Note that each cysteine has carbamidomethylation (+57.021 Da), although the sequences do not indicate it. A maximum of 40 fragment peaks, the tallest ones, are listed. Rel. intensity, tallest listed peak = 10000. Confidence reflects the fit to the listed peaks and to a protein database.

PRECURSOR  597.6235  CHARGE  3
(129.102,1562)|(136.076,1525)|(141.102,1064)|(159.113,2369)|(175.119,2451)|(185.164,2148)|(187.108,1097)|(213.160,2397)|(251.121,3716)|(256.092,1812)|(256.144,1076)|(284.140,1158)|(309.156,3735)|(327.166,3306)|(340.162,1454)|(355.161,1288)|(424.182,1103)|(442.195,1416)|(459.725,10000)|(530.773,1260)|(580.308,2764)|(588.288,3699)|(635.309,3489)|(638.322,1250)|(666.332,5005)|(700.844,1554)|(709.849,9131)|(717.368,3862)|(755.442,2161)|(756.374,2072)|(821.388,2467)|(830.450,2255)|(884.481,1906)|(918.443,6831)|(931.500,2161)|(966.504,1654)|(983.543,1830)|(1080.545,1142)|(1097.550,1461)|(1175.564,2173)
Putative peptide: EGSVSGVDETLHEIYR
ID confidence: firm
Modified residues: none | Elemental formula: C76H119N21O29 | Calculated mass: 1789.8483 Da | Mass error: +0.2 ppm | Intensity explained: 44% | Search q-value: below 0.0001 | From protein: Vitellogenin (NEZAVI_LOCUS342, A0A9P0E2W5) | Order not shown by the fragments: E1-V4, G6-V7, E13-Y15
Peak identities: imm(Y) 136.076, int. SV-CO 159.113, y1 175.119, int. SV 187.108, b3-H2O 256.092, b4-H2O 355.161, b5-H2O 442.195, y8^2+ 530.773, y4 580.308, y9^2+ 588.288, y11^2+ 666.332, y12-H2O^2+ 700.844, y12^2+ 709.849, y5 717.368, y6 830.450, y7 931.500, y9 1175.564

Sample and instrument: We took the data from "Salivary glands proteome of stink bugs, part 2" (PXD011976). This sample is of Nezara viridula origin. Experimental condition: material: salivary glands; sex and stage: mature female; extract: soluble protein extract, trypsin digest. Enzyme: trypsin. Instrument: Q Exactive Plus.